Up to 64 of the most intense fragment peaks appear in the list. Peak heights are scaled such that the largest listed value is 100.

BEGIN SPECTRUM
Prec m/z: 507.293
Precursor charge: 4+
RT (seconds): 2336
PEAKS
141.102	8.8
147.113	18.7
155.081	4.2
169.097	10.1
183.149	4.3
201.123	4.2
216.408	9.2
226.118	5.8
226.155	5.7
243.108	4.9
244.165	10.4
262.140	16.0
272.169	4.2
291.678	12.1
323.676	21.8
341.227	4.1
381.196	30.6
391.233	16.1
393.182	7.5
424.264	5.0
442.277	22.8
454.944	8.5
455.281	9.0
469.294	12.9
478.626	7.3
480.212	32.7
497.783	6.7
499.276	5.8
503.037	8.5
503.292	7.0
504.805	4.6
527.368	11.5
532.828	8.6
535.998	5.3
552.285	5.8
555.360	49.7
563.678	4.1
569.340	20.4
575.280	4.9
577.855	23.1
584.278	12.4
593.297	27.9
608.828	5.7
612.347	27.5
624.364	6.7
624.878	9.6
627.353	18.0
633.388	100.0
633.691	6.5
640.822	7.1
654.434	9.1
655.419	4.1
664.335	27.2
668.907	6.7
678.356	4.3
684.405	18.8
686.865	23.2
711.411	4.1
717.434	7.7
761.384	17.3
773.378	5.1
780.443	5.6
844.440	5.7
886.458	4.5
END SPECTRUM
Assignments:
- 141.102: internal PA-CO
- 147.113: y1
- 169.097: internal PA
- 201.123: internal LS
- 226.155: internal KP
- 262.140: y2
- 341.227: b3
- 381.196: y7^2
- 393.182: y3
- 424.264: b4-H2O
- 442.277: b4
- 454.944: b12^3
- 455.281: b12^3+i
- 478.626: b13^3
- 480.212: y4
- 503.037: precursor-NH3^4
- 503.292: precursor-NH3^4+i
- 527.368: a5
- 555.360: b5
- 569.340: b10^2
- 575.280: y5-H2O
- 593.297: y5
- 612.347: internal PRTEK
- 624.878: b11-NH3^2
- 627.353: b17^3
- 633.388: b11^2
- 654.434: b6
- 664.335: y6
- 678.356: y12-NH3^2
- 686.865: y12^2
- 717.434: b13^2
- 761.384: y7
Best match: RIATIVPRTEKPALSMDK (99%)
Theoretical neutral mass: 2025.1405 Da
Matched intensity: 68%
Cleavages seen: 12 of 17
From protein: Calcineurin-binding protein cabin-1 (Cabin1, G3X8Q1)
Location: 1011-1028
Precursor neutral mass: 2025.143 Da
Residues the ladder does not order: R1-A3, P7-E10

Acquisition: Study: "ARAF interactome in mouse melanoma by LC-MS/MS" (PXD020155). The specimen is from Mus musculus. Sample conditions: strain: NRAS-mutated mouse melanoma cells; material: cultured melanoma cells; medium: HAM F-12 with 10% fetal bovine serum; extract: anti-ARAF immunoprecipitation, on-bead tryptic digest. The protein sample was treated with trypsin for digestion. The measurements used Q Exactive HF-X as the mass spectrometer and HCD for fragmentation.